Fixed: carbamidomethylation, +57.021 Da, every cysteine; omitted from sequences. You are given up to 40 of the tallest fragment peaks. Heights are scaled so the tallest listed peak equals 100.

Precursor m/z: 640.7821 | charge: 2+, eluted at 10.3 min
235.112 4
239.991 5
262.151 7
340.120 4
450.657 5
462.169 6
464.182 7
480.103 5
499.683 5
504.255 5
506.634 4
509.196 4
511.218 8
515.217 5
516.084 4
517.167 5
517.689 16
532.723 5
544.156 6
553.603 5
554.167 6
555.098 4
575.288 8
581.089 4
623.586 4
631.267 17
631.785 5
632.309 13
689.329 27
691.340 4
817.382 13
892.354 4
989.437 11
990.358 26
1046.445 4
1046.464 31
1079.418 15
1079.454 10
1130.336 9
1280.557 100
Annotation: 262.151 [y2 +SR], 504.255 [y6], 575.288 [y7 +A], 632.309 [y8 +G], 689.329 [y9 +G], 817.382 [y10 +Q], 989.437 [y12 +GN[Deamidated]], 1046.464 [y13 +G], 235.112 [b2 +SF], 464.182 [b5 +GGN[Deamidated]], 515.217 [y13-17^2], 631.785 [p-18^2], 1280.557 [p]
Leading candidate: SFGGN[Deamidated]QGGAGGGASR 98%
Elemental formula: C50H77N19O21 | Explained intensity: 55% | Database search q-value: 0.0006 | Protein: TonB-dependent receptor (CCNA_00028, A0A0H3C5S7) | Residues: 698-712 | Species: Caulobacter vibrioides | Order taken from the database: S1-F2, G4-N5, G10-A13, S14-R15

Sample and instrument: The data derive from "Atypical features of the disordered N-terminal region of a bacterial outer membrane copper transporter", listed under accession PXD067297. Source species: Caulobacter vibrioides NA1000. Digestion of the proteins employed trypsin. Instrument: timsTOF Pro.